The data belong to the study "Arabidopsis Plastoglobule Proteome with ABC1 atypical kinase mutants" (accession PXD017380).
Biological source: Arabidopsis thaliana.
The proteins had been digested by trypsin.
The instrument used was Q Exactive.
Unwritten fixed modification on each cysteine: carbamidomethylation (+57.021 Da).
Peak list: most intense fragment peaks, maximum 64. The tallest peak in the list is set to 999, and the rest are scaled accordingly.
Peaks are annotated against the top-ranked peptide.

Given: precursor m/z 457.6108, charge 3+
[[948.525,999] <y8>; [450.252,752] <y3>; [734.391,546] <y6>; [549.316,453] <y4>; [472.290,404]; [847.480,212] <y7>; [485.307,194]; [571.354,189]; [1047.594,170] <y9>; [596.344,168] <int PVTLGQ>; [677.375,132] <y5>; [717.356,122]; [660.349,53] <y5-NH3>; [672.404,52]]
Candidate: LIPVTLGQVFQR (very strong)
Modifications: none
Monoisotopic mass: 1369.8082 Da
Precursor error: +1.7 ppm
Explained intensity: 78%
Bonds covered: 7 of 11
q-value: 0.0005